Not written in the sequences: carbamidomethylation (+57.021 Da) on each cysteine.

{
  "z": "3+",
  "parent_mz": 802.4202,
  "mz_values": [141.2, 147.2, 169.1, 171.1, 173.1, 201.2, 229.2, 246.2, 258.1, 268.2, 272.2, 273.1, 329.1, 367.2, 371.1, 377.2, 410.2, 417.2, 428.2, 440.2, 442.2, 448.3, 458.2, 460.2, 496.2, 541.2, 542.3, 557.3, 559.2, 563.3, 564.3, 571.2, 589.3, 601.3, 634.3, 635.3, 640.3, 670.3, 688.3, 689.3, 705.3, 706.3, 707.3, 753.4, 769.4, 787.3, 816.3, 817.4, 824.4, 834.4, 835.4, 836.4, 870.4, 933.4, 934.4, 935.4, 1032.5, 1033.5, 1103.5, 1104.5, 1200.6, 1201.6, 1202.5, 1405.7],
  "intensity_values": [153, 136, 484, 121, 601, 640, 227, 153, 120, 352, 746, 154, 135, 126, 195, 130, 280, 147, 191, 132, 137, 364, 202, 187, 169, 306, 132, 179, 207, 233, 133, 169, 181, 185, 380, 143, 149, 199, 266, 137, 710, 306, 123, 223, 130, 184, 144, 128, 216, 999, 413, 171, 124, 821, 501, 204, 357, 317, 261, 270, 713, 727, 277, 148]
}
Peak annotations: 147.2 y1 | 173.1 a2 | 201.2 b2 | 229.2 y2-NH3 | 246.2 y2 | 272.2 b3 | 371.1 b4 | 377.2 y3 | 410.2 b5-H2O | 428.2 b5 | 448.3 y4 | 541.2 b6-H2O | 542.3 b6-H2O M+1 | 559.2 b6 | 563.3 y5 | 601.3 y12²⁺ | 634.3 y6 | 635.3 y6 M+1 | 640.3 b7-H2O | 688.3 y7-NH3 | 689.3 y7-NH3 M+1 | 705.3 y7 | 706.3 y7 M+1 | 769.4 b8-H2O | 787.3 b8 | 816.3 y8-H2O | 834.4 y8 | 835.4 y8 M+1 | 870.4 b9-H2O | 933.4 y9 | 934.4 y9 M+1 | 1032.5 y10 | 1103.5 y11 | 1200.6 y12
Ranking:
1. SIAVGMVETLGFPAVVEAADAMVK 99%
PTMs: none
Chemical formula: C107H177N25O33S2
Calculated monoisotopic mass: 2404.2382 Da
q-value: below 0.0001
Protein's organism: Trichodesmium erythraeum
Precursor neutral mass: 2404.239 Da

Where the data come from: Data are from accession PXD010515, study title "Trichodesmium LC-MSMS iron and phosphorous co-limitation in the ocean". The sample material stems from Trichodesmium erythraeum IMS101. The sample was digested using trypsin. The data come from Orbitrap Fusion. Expect fragment mass errors of up to 0.5 m/z.